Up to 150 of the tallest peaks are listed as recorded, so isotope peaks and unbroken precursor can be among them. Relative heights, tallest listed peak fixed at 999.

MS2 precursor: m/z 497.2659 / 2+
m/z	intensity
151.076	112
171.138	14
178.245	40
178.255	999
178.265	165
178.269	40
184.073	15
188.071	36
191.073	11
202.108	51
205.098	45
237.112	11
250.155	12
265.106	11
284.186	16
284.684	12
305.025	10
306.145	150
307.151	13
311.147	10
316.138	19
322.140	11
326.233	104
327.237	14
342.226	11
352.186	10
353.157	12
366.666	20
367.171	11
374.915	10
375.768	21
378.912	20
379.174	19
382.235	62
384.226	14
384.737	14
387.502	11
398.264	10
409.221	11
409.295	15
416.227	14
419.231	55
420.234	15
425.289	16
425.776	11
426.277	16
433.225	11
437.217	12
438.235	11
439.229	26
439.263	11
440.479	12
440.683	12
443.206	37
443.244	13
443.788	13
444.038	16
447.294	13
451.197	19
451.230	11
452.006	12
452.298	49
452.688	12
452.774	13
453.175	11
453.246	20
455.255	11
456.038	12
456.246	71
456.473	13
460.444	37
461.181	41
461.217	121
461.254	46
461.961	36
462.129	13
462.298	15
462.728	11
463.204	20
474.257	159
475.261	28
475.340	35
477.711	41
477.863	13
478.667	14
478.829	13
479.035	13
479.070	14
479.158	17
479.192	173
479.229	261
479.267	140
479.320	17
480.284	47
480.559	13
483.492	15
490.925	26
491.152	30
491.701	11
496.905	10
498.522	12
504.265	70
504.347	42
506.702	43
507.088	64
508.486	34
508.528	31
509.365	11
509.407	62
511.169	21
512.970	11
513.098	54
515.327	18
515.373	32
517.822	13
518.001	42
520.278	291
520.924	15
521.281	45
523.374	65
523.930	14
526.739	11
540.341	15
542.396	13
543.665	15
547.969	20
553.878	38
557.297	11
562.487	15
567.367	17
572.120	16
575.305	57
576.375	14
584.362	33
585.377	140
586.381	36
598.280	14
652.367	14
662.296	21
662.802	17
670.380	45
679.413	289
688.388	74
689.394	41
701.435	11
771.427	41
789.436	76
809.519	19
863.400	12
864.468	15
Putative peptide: TATSITITW (prob. 75%); else TATSITLTW (prob. 25%)
Annotated peaks, assuming the first: y1+ (205.098) | y2+ (306.145) | y3+ (419.231) | y4+ (520.278) | b5+ (474.257) | b6+ (575.305) | b7+ (688.388) | b8+ (789.436) | b5-H2O+ (456.246) | b6-H2O+ (557.297) | b7-H2O+ (670.380) | b8-H2O+ (771.427) | y2+ M+1 (307.151) | y3+ M+1 (420.234) | b5+ M+1 (475.261) | y4+ M+1 (521.281) | b7+ M+1 (689.394)

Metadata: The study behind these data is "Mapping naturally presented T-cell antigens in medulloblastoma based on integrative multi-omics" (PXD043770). This sample is of Homo sapiens origin. Sample details: material: brain tumor tissue; clinical group: medulloblastoma; extract: HLA class I immunoprecipitation (W6/32). No enzymatic digestion preceded the measurement of these peptides. Instrument: Orbitrap Fusion Lumos, CID.